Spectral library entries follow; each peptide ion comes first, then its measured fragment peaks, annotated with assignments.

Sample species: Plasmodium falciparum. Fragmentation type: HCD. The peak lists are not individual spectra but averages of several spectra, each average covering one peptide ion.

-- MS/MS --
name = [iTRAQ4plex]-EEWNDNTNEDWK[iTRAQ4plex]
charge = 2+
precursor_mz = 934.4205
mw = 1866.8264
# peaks
477.2960 (999) <y2>
291.2156 (779) <y1>
836.9192 (576)
631.2820 (421) <y9-18^2>
744.3589 (365)
403.1960 (347) <b2>
136.0761 (310)
388.2335 (293)
145.1083 (292) <whole tag>
1057.4944 (280)
1065.4978 (270)
503.2234 (254)
818.3444 (252) <b5>
416.2286 (246)
405.2591 (239)
857.4534 (227)
229.0940 (209)
274.1529 (197) <b1>
110.0716 (195)
849.4223 (184)
1257.6127 (178)
485.2498 (177)
212.0671 (167)
230.0779 (165)
830.3685 (159)
503.2617 (159)
246.1575 (157) <a1>
175.1194 (141)
673.3688 (136)
592.3232 (134) <y3>
228.1831 (131)
703.3154 (125) <b4>
1050.5000 (125) <y7>
929.4373 (122)
375.2004 (120) <a2>
926.4095 (119) <precursor-17^2 isotope>
561.2797 (119) <a3>
598.3357 (111)
326.1111 (110)
1170.5769 (108)
616.3470 (107)
827.9124 (104)
244.0933 (102)
202.0828 (94)
971.4998 (92)
462.2332 (90)
129.1026 (90)
534.3022 (89)
333.1900 (88)
835.4150 (87) <y5>
1048.4674 (85)
226.0829 (84)
184.0723 (82)
228.1351 (82)
1279.5739 (81) <y9>
460.2702 (80) <y2-17>
260.1371 (79)
201.1241 (79)
716.3696 (75)
978.4630 (72)
845.9263 (71)
1165.5283 (71) <y8>
843.4729 (71)
925.9128 (71) <precursor-17^2>
Confidence: 0.99

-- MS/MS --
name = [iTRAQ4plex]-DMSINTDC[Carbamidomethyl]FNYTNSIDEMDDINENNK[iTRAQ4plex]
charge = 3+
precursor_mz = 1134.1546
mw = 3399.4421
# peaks
291.2154 (999) <y1>
136.0760 (450) <immonium Y>
145.1083 (323) <whole tag>
404.2998 (275)
110.0716 (220)
228.1825 (218)
405.2591 (205) <y2>
244.0932 (200)
229.0935 (190)
175.1193 (190)
478.2100 (173) <b3>
127.0870 (167)
921.4125 (156) <b7>
762.3871 (151) <y5>
705.3383 (140) <b5>
201.1237 (139)
230.0777 (139)
216.0981 (139)
245.0774 (137)
519.2969 (132) <y3>
460.1998 (131) <b3-18>
228.1345 (130)
212.0671 (121)
202.0826 (118)
573.2831 (117) <b4-18>
184.0721 (115)
226.1189 (115)
260.1363 (113) <b1>
591.2960 (113) <b4>
226.0828 (110)
212.1032 (108)
158.0565 (106)
258.1940 (99)
200.1398 (95)
388.2323 (95) <y2-17>
129.1027 (93)
213.0874 (93)
229.1187 (84)
806.3906 (84) <b6>
183.1134 (83)
273.0839 (81)
172.0721 (80)
157.0975 (79)
173.0561 (78)
217.0821 (78)
133.0436 (78) <immonium C(cam)>
420.2585 (75)
199.0719 (75)
301.2003 (74)
402.2469 (72)
343.1617 (71) <int(DIN)>
215.1392 (69)
240.0981 (68)
185.0560 (67)
875.4733 (66) <y6>
129.0662 (66)
371.2782 (65)
262.1189 (65)
341.1453 (65)
278.1140 (64)
469.2060 (64)
198.0878 (63)
648.3439 (62) <y4>
391.1789 (62) <b2>
Confidence: 0.99